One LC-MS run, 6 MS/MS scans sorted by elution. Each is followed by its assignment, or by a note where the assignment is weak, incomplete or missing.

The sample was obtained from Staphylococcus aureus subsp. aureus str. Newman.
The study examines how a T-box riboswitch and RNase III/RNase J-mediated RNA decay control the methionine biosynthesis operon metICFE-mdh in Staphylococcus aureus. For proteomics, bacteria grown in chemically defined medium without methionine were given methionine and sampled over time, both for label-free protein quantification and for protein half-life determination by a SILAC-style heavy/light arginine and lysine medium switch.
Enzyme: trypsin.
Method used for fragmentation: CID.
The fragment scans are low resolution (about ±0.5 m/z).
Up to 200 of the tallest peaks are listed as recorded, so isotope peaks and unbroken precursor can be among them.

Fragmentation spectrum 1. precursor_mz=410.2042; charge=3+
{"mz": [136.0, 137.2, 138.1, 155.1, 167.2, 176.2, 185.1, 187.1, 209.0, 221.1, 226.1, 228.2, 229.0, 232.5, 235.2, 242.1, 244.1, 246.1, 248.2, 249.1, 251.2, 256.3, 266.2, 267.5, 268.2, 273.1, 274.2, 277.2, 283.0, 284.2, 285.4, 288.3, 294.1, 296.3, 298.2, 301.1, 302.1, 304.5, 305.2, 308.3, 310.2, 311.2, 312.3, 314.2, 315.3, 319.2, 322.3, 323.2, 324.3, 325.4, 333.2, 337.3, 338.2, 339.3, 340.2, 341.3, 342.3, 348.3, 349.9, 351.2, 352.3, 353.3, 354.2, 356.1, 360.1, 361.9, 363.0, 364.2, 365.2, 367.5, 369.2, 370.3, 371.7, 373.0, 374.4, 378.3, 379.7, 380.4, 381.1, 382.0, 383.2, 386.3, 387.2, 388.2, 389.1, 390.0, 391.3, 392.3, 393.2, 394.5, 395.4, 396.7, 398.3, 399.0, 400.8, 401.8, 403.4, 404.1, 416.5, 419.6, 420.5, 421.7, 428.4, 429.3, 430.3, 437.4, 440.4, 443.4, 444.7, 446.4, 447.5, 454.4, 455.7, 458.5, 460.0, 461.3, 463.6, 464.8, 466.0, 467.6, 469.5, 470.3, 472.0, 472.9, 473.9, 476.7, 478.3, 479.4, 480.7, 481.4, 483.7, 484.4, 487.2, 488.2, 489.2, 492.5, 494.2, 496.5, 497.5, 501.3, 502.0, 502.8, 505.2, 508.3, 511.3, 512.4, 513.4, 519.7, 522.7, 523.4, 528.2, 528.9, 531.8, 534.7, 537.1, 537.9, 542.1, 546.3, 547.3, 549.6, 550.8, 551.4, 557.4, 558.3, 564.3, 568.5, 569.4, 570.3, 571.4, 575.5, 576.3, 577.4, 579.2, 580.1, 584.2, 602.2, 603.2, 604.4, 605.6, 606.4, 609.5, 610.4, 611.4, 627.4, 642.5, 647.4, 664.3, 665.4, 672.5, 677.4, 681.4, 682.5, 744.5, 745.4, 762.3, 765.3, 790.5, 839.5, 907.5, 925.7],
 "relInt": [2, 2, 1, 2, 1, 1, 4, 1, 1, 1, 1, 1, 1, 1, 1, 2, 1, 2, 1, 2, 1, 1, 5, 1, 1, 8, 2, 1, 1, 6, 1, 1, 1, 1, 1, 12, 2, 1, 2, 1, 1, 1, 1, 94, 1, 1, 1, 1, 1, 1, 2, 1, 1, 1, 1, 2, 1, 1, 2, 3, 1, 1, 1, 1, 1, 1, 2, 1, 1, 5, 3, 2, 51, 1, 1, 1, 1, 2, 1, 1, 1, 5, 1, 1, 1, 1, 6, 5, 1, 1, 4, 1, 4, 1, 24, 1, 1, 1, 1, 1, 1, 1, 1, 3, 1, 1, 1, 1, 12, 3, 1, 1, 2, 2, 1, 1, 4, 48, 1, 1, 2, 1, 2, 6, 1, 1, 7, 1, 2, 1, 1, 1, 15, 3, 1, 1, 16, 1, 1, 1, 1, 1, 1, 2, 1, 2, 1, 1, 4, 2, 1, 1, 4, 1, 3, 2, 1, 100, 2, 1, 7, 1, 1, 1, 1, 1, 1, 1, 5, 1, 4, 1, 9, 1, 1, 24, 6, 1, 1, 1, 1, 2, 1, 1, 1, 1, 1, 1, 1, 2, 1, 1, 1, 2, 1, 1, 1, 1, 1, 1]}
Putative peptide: HYADDYLR(+10)R(+10)
Confidence in the match: 99%
Runners-up: nothing close
Matched intensity: 55%
Fragment annotation: y1 = 185.1; a2 = 273.1; b2 = 301.1; y4^2 = 314.2; y2 = 351.2; y2 iso1 = 352.3; y5^2 = 371.7; y6^2 = 429.3; y3-18 = 446.4; y3-18 iso1 = 447.5; y7^2 = 464.8; b4 = 487.2; b4 iso1 = 488.2; b8^2 = 522.7; y8^2 = 546.3; b5 = 602.2; b5 iso1 = 603.2

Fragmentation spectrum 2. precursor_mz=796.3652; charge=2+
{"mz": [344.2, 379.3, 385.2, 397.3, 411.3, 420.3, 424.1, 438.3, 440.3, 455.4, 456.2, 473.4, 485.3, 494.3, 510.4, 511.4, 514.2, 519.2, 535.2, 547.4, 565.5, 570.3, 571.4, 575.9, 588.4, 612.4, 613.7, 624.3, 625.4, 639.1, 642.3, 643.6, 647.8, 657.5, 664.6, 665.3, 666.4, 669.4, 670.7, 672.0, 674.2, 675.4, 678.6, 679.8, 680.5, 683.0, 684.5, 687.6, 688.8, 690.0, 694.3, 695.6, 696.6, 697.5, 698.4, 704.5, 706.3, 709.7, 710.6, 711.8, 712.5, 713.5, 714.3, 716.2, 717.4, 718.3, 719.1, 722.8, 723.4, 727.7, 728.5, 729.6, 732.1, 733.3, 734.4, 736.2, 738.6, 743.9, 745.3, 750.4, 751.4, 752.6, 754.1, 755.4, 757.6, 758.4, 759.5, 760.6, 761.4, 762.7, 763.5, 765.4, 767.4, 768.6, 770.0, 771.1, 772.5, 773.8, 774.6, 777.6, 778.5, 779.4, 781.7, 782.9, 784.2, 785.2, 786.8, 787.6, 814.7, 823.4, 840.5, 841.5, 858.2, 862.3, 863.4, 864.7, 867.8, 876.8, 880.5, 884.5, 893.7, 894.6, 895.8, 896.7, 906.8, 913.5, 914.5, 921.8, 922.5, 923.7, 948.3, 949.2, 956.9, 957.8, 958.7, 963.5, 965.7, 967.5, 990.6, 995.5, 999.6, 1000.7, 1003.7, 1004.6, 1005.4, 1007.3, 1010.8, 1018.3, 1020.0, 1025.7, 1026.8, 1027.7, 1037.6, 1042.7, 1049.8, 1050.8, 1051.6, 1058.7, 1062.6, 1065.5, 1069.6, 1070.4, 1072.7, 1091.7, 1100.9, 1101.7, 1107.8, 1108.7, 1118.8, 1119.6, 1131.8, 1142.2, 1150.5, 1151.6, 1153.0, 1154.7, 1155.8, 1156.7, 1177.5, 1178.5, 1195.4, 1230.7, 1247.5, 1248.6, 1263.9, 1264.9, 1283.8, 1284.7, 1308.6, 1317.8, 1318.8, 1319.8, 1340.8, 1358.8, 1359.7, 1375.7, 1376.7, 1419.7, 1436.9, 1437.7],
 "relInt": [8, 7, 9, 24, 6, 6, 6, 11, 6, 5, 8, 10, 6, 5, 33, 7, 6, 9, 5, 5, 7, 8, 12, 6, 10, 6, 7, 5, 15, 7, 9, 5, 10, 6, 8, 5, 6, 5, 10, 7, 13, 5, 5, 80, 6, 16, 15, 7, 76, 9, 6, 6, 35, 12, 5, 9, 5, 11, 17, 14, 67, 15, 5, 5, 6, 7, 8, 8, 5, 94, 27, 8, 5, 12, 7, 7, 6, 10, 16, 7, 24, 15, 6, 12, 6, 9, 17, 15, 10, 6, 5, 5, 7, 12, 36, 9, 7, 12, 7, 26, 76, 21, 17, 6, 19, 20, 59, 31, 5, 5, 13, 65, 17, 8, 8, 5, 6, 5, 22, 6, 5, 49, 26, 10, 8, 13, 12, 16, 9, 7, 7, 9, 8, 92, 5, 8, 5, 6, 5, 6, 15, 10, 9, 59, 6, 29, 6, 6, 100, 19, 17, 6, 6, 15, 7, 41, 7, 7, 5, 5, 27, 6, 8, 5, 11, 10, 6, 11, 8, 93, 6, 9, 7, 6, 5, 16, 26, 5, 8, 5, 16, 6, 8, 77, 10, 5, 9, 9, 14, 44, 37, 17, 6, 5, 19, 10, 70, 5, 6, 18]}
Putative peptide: SQQEDYESDILEK(+8)
Confidence in the match: 99%
Runners-up: nothing close
Matched intensity: 25%
Fragment annotation: b3 = 344.2; y3-18 = 379.3; y3 = 397.3; b4-17 = 456.2; b4 = 473.4; y4 = 510.4; y4 iso1 = 511.4; b5-18 = 570.3; b5 = 588.4; y5 = 625.4; y11^2 = 688.8; y6 = 712.5; y6 iso1 = 713.5; b6 = 751.4; b6 iso1 = 752.6; y7 = 841.5; b7 = 880.5; y8 = 1004.6; b9-17 = 1065.5; y9 = 1119.6; b10-18 = 1177.5; y10-18 = 1230.7; y10 = 1248.6; b11 = 1308.6; y11 = 1376.7; b12-18 = 1419.7; b12 = 1437.7

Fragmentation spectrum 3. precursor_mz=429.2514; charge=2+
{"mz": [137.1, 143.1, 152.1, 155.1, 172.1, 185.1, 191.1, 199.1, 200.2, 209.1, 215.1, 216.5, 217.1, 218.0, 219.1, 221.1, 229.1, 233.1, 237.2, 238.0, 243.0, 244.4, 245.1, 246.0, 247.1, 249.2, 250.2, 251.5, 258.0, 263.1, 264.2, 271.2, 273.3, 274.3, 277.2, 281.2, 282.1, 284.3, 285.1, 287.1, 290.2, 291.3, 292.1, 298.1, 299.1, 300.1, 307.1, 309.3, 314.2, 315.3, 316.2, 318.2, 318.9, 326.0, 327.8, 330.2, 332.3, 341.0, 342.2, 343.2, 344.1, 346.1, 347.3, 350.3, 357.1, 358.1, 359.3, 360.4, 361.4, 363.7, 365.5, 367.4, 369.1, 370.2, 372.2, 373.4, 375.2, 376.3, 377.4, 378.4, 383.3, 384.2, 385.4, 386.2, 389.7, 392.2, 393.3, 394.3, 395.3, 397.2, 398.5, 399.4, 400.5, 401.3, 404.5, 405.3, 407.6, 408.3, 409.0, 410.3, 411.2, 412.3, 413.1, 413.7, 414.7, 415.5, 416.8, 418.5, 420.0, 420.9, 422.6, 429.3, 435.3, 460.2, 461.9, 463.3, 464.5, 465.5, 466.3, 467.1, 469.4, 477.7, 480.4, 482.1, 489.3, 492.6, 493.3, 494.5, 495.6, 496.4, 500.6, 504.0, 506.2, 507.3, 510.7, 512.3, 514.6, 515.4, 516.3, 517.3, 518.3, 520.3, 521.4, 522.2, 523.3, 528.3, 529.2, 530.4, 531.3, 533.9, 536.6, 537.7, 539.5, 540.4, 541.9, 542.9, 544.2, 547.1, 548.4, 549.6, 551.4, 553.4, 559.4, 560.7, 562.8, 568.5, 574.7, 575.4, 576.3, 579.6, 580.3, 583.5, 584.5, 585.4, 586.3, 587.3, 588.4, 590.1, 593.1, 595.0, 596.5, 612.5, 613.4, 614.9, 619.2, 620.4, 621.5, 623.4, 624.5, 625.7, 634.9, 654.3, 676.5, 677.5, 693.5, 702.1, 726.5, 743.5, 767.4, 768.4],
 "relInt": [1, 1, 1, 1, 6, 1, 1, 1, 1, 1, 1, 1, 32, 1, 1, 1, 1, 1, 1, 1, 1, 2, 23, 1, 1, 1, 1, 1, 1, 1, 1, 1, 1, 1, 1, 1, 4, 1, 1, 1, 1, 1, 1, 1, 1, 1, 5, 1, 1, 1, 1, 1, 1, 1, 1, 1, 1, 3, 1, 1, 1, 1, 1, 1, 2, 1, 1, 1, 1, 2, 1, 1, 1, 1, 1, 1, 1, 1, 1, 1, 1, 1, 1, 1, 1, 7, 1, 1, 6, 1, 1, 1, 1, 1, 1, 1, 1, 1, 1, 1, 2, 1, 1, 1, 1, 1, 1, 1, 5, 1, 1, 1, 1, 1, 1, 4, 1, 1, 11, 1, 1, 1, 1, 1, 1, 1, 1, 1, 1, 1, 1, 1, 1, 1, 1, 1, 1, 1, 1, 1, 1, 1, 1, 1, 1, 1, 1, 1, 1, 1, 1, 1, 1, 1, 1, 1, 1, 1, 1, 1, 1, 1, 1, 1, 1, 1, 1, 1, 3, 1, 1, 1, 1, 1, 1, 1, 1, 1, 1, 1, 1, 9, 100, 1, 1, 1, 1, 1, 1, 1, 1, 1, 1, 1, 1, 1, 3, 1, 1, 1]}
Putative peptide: MIFAIPR(+10)
Confidence in the match: 99%
Runners-up: nothing close
Matched intensity: 70%
Fragment annotation: a2 = 217.1; b2 = 245.1; y2 = 282.1; y5^2 = 307.1; b3 = 392.2; b3 iso1 = 393.3; y3 = 395.3; b4 = 463.3; y4 = 466.3; y4 iso1 = 467.1; b5 = 576.3; y5 = 613.4; y6 = 726.5

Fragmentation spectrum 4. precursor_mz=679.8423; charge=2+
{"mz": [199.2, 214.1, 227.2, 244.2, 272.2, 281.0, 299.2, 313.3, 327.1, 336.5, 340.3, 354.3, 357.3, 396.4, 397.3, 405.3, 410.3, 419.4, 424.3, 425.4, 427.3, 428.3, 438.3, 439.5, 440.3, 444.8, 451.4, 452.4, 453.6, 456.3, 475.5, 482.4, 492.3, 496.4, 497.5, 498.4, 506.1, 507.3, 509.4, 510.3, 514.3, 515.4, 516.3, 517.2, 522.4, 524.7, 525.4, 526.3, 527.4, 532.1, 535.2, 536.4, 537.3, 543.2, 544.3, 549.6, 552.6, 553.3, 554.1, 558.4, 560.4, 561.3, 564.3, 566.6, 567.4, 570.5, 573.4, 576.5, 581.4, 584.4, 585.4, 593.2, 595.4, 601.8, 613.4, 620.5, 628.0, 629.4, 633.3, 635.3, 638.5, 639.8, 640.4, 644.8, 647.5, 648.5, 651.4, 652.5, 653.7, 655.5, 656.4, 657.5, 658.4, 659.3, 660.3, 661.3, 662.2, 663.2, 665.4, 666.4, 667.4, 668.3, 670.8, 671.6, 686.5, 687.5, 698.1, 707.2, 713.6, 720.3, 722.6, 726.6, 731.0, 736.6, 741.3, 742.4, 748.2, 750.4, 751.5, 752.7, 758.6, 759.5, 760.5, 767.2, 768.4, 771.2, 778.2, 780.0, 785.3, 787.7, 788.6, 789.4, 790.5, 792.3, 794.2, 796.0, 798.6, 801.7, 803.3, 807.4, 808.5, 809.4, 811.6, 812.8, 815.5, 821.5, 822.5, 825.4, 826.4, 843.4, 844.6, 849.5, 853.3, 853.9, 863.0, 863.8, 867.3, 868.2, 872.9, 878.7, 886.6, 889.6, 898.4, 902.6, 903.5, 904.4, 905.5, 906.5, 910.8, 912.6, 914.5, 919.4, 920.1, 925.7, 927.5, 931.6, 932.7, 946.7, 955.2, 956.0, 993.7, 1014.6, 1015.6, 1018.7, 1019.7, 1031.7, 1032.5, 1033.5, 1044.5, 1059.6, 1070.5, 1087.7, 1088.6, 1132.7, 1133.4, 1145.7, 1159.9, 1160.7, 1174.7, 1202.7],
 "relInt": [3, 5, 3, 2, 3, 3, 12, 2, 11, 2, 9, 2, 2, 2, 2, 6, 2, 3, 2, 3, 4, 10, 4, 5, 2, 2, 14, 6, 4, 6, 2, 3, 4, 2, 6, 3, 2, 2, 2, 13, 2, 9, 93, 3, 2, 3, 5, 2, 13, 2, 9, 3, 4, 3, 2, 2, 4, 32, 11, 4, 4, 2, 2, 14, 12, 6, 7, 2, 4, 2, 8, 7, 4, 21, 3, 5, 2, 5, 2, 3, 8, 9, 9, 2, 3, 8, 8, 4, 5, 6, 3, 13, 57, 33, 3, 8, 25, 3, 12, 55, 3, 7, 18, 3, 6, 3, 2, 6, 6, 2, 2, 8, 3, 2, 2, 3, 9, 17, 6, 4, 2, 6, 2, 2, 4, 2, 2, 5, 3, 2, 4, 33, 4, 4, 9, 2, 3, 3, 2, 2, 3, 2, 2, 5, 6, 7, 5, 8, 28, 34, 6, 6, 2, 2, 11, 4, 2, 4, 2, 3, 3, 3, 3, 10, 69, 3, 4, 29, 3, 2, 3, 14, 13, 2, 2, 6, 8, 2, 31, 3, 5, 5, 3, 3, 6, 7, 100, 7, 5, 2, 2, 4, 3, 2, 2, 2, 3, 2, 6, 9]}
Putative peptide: GVGIENIC(cam)PFSR(+10)
Confidence in the match: 99%
Runners-up: nothing close
Matched intensity: 39%
Fragment annotation: b3 = 214.1; y2 = 272.2; a4 = 299.2; a5 = 428.3; b5-18 = 438.3; b5 = 456.3; y4 = 516.3; y4 iso1 = 517.2; b6-17 = 553.3; y10^2 = 601.8; y11^2 = 651.4; b7-18 = 665.4; b7-17 = 666.4; b7-17 iso1 = 667.4; precursor-18^2 = 670.8; y6 = 789.4; y6 iso1 = 790.5; b8-18 = 825.4; b8-17 = 826.4; b8 = 843.4; b8 iso1 = 844.6; y7 = 903.5; y7 iso1 = 904.4; y8 = 1032.5; y8 iso1 = 1033.5; y9 = 1145.7; b11 = 1174.7; y10 = 1202.7

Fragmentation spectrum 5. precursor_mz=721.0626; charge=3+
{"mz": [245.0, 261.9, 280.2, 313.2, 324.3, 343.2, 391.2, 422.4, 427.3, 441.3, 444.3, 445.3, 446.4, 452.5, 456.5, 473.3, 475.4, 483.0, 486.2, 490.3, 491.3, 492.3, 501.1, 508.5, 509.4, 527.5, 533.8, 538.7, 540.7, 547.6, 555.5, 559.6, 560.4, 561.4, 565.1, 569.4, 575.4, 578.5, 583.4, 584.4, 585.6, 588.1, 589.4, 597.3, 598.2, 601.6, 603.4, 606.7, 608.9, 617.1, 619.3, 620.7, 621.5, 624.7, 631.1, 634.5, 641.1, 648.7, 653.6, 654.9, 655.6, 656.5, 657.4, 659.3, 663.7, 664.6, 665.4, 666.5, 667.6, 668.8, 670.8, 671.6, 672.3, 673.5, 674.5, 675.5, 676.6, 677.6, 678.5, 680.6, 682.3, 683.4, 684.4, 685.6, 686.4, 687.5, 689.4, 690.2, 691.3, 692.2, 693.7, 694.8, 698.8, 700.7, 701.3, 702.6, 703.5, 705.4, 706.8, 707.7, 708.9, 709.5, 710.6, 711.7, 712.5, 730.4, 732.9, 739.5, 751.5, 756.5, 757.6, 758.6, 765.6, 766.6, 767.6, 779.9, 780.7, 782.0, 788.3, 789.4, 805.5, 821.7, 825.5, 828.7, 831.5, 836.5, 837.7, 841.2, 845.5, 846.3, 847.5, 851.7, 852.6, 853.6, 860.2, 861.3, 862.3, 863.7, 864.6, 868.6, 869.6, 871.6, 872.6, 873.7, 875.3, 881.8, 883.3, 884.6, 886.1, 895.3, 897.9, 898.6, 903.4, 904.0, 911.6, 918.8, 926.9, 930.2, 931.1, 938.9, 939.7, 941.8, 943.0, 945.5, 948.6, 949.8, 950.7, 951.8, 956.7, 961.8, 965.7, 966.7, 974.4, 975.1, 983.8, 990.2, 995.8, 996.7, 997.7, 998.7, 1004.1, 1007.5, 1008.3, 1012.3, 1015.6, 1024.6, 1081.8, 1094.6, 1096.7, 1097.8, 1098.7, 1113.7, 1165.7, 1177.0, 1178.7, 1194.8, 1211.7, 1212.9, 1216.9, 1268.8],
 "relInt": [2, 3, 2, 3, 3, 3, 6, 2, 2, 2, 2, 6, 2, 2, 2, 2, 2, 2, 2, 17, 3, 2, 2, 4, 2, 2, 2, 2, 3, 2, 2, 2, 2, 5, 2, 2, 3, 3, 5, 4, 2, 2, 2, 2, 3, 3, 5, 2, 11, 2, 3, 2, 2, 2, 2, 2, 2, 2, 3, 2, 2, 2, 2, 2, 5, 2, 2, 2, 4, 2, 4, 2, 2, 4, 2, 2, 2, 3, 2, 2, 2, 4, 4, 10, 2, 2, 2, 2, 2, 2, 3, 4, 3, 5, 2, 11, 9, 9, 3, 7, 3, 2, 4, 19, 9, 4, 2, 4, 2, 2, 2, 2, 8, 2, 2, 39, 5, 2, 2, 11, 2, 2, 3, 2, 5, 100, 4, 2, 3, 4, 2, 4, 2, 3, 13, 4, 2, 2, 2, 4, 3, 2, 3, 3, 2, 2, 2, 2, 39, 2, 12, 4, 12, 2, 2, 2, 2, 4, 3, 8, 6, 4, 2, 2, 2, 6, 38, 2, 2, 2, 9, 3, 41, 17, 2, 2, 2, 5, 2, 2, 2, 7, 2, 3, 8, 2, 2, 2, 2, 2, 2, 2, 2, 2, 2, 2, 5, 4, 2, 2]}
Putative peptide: FNEVLVNEPSAK(+8)DTVEILK(+8)
Confidence in the match: 99%
Runners-up: nothing close
Matched intensity: 32%
Fragment annotation: b3 = 391.2; b4 = 490.3; b4 iso1 = 491.3; b5 = 603.4; y11^2 = 608.9; b6-17 = 685.6; b6-17 iso1 = 686.4; b6 = 702.6; y6 = 710.6; y14^2 = 779.9; y7 = 825.5; y15^2 = 836.5; y16^2 = 886.1; y17^2 = 950.7; y9-17 = 1015.6

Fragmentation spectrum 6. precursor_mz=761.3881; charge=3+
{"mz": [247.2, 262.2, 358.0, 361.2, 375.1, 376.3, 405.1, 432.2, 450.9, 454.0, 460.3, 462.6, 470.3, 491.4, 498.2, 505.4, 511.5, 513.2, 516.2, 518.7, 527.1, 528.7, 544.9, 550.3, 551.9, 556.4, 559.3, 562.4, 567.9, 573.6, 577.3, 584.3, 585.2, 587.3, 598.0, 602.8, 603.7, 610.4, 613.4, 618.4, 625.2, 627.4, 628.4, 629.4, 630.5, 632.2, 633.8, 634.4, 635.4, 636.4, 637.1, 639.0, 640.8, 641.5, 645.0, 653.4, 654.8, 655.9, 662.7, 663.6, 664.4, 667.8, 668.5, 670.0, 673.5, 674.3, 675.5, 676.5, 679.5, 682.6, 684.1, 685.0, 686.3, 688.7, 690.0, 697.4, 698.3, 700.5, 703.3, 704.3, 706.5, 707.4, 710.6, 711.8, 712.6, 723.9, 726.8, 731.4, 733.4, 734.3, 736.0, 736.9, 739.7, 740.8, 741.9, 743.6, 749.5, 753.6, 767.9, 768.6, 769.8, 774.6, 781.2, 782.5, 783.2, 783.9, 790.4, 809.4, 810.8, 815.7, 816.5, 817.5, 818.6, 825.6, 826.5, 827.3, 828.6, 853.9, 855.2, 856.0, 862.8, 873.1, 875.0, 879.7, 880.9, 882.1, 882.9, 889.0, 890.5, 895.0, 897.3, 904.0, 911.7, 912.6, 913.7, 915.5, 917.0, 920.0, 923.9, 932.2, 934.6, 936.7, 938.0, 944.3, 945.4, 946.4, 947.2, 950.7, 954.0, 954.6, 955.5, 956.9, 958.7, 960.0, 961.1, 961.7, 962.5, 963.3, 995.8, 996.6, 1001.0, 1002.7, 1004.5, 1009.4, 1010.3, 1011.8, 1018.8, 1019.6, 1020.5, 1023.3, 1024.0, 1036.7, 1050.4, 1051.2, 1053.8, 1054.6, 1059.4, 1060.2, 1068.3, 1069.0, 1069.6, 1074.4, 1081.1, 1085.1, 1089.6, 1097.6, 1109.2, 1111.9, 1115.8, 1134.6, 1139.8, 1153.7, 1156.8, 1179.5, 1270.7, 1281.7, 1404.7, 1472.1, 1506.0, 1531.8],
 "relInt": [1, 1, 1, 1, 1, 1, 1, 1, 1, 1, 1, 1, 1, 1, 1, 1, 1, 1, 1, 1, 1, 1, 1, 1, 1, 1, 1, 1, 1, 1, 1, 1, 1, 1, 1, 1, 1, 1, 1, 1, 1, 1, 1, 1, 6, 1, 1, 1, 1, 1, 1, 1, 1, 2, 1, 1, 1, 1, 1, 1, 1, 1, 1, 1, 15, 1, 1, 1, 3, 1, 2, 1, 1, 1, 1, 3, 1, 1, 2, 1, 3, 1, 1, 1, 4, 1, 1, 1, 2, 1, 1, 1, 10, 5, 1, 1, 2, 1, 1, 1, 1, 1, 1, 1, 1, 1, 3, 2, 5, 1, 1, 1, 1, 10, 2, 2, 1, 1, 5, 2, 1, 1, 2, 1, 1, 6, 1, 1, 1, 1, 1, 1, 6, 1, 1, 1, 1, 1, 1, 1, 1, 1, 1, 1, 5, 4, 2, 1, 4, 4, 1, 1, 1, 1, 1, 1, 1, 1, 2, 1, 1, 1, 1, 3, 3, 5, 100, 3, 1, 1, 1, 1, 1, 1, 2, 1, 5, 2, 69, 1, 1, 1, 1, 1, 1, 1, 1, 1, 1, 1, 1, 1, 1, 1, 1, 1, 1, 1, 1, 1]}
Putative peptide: LFEITGLK(+8)DLMHVNEGTEVE
Confidence in the match: 70%
Runners-up: none of these (confidence 30%)
Fragment annotation: b18-18^3 = 673.5; b18^3 = 679.5; b19^3 = 712.6; b14^2 = 810.8; b17^2 = 954.0; b18-18^2 = 1009.4; y18^2 = 1011.8; b18^2 = 1018.8; b19^2 = 1068.3